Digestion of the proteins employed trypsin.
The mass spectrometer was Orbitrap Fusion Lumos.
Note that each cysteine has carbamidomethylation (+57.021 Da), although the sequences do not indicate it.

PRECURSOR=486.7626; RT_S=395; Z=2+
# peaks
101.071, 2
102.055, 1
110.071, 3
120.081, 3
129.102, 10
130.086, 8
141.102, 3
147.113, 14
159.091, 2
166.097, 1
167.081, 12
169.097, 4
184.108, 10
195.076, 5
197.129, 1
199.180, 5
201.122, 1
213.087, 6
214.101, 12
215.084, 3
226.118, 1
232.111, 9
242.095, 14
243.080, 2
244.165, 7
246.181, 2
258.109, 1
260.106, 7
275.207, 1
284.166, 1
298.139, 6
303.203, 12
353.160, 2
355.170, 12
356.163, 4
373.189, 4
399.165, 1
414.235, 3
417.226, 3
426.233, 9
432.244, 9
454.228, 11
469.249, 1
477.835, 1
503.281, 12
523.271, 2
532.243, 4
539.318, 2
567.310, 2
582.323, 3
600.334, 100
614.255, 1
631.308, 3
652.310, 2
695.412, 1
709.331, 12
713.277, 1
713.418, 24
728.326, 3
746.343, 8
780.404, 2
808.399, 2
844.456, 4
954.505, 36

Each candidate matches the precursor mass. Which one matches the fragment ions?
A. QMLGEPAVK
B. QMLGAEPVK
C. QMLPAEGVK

C, namely QMLPAEGVK. Matched b and y ions by option: 7 for A, 7 for B and 10 for C.

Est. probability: 99%
Peaks accounted for: 101.071 -> a1, 102.055 -> E immonium, 129.102 -> y1-H2O, 130.086 -> y1-NH3, 141.102 -> int(PA-CO), 147.113 -> y1, 169.097 -> int(PA), 232.111 -> a2, 242.095 -> b2-H2O, 243.080 -> b2-NH3, 246.181 -> y2, 258.109 -> int(AEG), 260.106 -> b2, 298.139 -> int(PAE), 303.203 -> y3, 356.163 -> b3-NH3, 373.189 -> b3, 414.235 -> y4-H2O, 432.244 -> y4, 454.228 -> int(PAEGV), 503.281 -> y5, 523.271 -> b5-H2O, 582.323 -> y6-H2O, 600.334 -> y6, 652.310 -> b6-H2O, 695.412 -> y7-H2O, 709.331 -> b7-H2O, 713.418 -> y7, 808.399 -> b8-H2O, 844.456 -> y8